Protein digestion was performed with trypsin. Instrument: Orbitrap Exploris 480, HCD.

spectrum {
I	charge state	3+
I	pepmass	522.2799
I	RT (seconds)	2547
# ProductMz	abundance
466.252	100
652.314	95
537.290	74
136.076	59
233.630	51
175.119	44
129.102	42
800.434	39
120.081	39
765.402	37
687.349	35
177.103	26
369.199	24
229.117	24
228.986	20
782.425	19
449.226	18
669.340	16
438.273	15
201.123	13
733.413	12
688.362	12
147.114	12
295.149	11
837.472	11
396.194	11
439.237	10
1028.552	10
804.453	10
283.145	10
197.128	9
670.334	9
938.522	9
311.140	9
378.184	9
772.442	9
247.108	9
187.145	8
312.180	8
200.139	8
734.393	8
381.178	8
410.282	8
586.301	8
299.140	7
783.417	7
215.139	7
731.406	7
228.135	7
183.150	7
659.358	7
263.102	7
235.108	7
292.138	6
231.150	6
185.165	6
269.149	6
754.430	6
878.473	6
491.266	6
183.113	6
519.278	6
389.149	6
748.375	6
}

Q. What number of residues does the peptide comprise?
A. It has 13 residues.

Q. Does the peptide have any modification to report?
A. No, none to report.

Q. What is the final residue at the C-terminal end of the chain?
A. Arginine, i.e. R.

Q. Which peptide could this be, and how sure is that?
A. KYFFTIIDAPGHR (confidence 0.99)

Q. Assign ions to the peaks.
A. y4 = 466.25; y6 = 652.31; y5 = 537.29; immonium Y = 136.08; y4(2+) = 233.63; y1 = 175.12; b6 = 800.43; immonium F = 120.08; y7 = 765.40; b5 = 687.35; y3 = 369.20; int(ID) = 229.12; b6-H2O = 782.43; y4-NH3 = 449.23; b5-H2O = 669.34; int(ID-CO) = 201.12; y2-NH3 = 295.15; int(FFT) = 396.19; b3 = 439.24; b8 = 1028.55; int(YF-CO) = 283.15; int(TI-H2O) = 197.13; int(YF) = 311.14; int(FFT-H2O) = 378.18; a6 = 772.44; int(TI-CO) = 187.15; y2 = 312.18; b4 = 586.30; int(TI) = 215.14; a5 = 659.36; int(PGH) = 292.14; y5(2+) = 269.15; y7-NH3 = 748.38

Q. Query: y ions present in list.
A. y1, y2, y3, y4, y5, y6 and y7.